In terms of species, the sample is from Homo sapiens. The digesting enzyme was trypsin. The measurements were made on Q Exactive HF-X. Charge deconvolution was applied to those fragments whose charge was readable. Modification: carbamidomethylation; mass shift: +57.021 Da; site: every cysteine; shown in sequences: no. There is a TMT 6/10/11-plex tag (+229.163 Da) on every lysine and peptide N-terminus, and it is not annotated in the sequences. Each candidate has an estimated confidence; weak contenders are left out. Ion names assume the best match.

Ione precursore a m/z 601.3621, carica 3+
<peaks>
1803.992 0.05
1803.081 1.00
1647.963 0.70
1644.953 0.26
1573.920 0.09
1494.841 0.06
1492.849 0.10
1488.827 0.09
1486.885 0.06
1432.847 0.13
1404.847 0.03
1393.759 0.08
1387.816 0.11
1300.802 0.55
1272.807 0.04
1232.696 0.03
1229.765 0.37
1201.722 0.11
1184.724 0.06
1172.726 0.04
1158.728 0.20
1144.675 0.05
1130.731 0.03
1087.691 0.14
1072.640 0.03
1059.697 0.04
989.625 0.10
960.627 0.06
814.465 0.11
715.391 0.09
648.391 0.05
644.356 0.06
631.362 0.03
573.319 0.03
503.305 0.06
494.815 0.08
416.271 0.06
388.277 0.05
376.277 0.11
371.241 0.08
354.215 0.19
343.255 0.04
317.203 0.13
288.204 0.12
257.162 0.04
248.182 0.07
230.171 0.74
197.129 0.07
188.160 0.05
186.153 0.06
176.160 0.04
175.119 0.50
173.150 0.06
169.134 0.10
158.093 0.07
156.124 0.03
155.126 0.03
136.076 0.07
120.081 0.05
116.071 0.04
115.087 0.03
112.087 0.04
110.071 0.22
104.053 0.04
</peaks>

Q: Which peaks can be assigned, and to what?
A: 175.119 -> y1 +R; 371.241 -> y3 +PV; 573.319 -> y5 +AM; 644.356 -> y6 +A; 715.391 -> y7 +A; 814.465 -> y8 +V; 317.203 -> b1 +S; 416.271 -> b2 +V; 503.305 -> b3 +S; 631.362 -> b4 +Q; 494.815 -> b5 2+ +K; 1087.691 -> b6 +V; 1158.728 -> b7 +A; 1229.765 -> b8 +A; 1300.802 -> b9 +A; 158.093 -> y1-NH3; 257.162 -> y2-NH3; 354.215 -> y3-NH3; 388.277 -> a2; 1059.697 -> a6; 1130.731 -> a7; 1272.807 -> a9; 104.053 -> imm(M); 112.087 -> imm(R-NH3); 230.171 -> tag ion

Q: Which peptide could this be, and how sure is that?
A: SVSQKVAAAMPVR
Match confidence: confident, 99%

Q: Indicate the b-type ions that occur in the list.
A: b1, b2, b3, b4, b5, b6, b7, b8 and b9.

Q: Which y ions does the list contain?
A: y1, y3, y5, y6, y7 and y8.

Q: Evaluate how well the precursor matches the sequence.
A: The calculated m/z is 601.3623, so the error is -0.3 ppm.